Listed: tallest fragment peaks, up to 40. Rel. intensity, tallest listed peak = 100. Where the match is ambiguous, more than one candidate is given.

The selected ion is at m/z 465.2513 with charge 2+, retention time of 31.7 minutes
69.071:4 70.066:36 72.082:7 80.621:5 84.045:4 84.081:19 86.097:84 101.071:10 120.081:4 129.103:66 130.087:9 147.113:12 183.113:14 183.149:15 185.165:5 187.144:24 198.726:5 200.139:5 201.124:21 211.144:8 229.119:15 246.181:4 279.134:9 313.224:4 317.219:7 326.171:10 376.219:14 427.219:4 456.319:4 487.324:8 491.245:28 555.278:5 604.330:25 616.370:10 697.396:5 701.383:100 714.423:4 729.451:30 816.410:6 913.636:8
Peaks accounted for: 701.383 is y(6), 86.097 is immonium L/I, 129.103 is y(1)-18, 70.066 is immonium P, 491.245 is y(4), 604.330 is y(5), 201.124 is a(2), 84.081 is immonium K-17, 183.149 is int(PL-28), 229.119 is b(2), 376.219 is y(3), 147.113 is y(1), 101.071 is immonium Q, 326.171 is b(3), 130.087 is y(1)-17, 211.144 is int(PL), 816.410 is y(7), 555.278 is int(PLDTQ), 84.045 is immonium Q-17, 427.219 is int(PLDT)
Leading candidate: IDPLDTQK [99%]
Theoretical neutral mass: 928.4866 Da | Precursor mass error: +1.6 ppm | Backbone bonds with an ion: 6 of 7 | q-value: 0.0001 | Observed mass: 928.488 Da
Further peaks fit a co-eluting peptide: AKLEGLGLK (2+, m/z 464.79): 200.139 is b(2), 313.224 is b(3), 317.219 is y(3), 487.324 is y(5), 616.370 is y(6), 729.451 is y(7)

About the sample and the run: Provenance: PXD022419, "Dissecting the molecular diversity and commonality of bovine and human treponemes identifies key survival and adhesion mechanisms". The peptides come from proteins digested with trypsin. Run on Q Exactive.